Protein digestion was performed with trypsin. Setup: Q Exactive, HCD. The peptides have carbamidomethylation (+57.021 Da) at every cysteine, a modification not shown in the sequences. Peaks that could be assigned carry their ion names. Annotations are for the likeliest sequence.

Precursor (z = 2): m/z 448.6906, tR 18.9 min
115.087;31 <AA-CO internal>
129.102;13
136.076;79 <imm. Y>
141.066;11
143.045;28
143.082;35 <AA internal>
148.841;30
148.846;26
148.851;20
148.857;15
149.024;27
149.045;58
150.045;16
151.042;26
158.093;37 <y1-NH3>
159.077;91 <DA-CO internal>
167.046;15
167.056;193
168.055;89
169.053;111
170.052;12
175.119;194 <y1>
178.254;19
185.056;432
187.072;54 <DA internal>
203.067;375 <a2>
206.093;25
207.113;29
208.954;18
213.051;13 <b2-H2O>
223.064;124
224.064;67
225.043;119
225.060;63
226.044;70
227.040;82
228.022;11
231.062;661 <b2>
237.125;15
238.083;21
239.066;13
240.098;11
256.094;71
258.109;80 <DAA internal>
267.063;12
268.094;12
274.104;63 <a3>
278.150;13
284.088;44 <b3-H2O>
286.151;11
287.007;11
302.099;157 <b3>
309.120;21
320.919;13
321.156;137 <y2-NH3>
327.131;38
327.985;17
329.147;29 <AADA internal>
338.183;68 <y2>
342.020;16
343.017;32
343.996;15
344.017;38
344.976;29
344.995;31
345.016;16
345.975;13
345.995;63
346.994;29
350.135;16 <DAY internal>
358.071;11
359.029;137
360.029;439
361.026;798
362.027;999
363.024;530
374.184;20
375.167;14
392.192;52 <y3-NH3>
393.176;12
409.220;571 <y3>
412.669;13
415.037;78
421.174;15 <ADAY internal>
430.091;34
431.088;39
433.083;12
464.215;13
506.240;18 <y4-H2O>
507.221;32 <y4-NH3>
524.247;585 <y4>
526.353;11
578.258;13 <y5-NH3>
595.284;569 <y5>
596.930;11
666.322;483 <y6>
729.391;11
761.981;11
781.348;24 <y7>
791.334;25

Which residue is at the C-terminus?
Arginine [R].

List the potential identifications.
1. DDAADAYR [99%]

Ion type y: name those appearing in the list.
y1, y2, y3, y4, y5, y6 and y7.

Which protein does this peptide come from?
Uncharacterized protein (BJF96_g5163, A0A2J8C3F8), residues 238 to 245; the same sequence is also encoded elsewhere (other genes: 1).

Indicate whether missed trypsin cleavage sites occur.
Missed sites: 0.

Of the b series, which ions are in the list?
b2 and b3.